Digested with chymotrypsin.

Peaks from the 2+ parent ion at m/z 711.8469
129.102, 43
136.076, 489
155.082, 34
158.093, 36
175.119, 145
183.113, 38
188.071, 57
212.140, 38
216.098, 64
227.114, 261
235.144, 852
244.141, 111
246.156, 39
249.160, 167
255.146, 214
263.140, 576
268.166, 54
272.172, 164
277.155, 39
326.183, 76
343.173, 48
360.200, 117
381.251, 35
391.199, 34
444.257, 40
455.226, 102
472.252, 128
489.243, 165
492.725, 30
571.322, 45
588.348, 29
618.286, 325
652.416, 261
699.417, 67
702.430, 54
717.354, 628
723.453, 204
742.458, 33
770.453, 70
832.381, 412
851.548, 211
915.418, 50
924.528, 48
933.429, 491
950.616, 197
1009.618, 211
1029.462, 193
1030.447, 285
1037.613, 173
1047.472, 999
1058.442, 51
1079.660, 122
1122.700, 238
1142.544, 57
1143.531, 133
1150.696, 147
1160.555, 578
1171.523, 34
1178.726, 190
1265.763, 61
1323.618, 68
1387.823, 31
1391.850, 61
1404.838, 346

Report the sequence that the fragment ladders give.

The neutral mass of the precursor (m/z 711.8469, 2+) is 1421.679 Da.

In the y series, reading runs from the C-terminus and begins at water plus a proton (19.018):
y1 175.119: +156.101 = R
y2 246.156: +71.037 = A
y3 360.200: +114.044 = N
y4 489.243: +129.043 = E
y5 618.286: +129.043 = E
y6 717.354: +99.068 = V
y7 832.381: +115.027 = D
y8 933.429: +101.048 = T
y9 1047.472: +114.043 = N
y10 1160.555: +113.083 = L/I
y11 1323.618: +163.063 = Y
Between the last y ion and the whole peptide (MH+): 99.07 = V

It matches VYINTDVEENAR, which is 1421.679 Da by calculation. The steps do not tell L from I, so the letters chosen there are not shown by the ladders.

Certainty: 99%
Ions assigned:
- y1, 175.119
- y2, 246.156
- y3, 360.200
- y4, 489.243
- y5, 618.286
- y6, 717.354
- y7, 832.381
- y8, 933.429
- y9, 1047.472
- y10, 1160.555
- y11, 1323.618
- b2, 263.140
- y1-NH3, 158.093
- y3-NH3, 343.173
- y8-H2O, 915.418
- y9-H2O, 1029.462
- y9-NH3, 1030.447
- y10-H2O, 1142.544
- y10-NH3, 1143.531
- b4-H2O, 472.252
- a2, 235.144
- internal NT, 216.098
- internal YI-CO, 249.160
- internal YI, 277.155
- internal YIN, 391.199
- immonium Y, 136.076